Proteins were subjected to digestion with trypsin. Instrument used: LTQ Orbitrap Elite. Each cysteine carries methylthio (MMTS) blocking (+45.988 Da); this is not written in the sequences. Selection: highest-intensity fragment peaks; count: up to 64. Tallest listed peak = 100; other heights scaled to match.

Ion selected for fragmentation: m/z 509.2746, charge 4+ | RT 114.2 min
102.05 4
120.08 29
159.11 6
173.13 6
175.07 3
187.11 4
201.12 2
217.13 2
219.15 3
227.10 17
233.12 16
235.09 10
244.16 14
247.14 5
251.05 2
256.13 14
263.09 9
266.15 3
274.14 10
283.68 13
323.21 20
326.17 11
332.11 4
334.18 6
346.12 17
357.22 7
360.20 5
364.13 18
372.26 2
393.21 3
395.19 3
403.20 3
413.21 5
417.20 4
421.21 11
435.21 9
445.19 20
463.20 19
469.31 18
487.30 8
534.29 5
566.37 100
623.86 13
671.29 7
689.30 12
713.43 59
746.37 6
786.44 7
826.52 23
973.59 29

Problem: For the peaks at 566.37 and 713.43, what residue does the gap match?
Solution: That is a gap of 147.06, so it matches phenylalanine (F) (residue mass 147.07).

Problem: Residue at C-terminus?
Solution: That is lysine (K).

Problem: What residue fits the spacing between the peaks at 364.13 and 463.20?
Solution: The spacing of 99.07 matches valine (V), whose residue mass is 99.07.

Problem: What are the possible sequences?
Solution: ICTVPEVSSVFIFPPKPK, probability 99%

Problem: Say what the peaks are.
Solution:
  244.16 y2
  372.26 y3
  469.31 y4
  566.37 y5
  283.68 y5^2+
  713.43 y6
  357.22 y6^2+
  826.52 y7
  973.59 y8
  487.30 y8^2+
  623.86 y11^2+
  786.44 y14^2+
  263.09 b2
  364.13 b3
  463.20 b4
  689.30 b6
  346.12 b3-18
  445.19 b4-18
  671.29 b6-18
  235.09 a2
  435.21 a4
  159.11 VS-28 internal
  175.07 SS internal
  187.11 VS internal
  201.12 TV internal
  219.15 VF-28 internal
  227.10 PE internal
  247.14 VF internal
  251.05 CT internal
  256.13 VSS-18 internal
  274.14 VSS internal
  323.21 PPK internal
  326.17 VPE internal
  334.18 SVF internal
  421.21 SSVF internal
  102.05 imm(E)
  120.08 imm(F)

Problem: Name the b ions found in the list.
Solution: b2, b3, b4 and b6.

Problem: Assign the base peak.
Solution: Ion y5 is the peak at m/z 566.37: the last 5 residues (PPKPK), charge 1+.

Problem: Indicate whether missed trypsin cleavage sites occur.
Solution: Zero missed sites.

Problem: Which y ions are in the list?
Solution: y2, y3, y4, y5, y6, y7, y8, y11 and y14.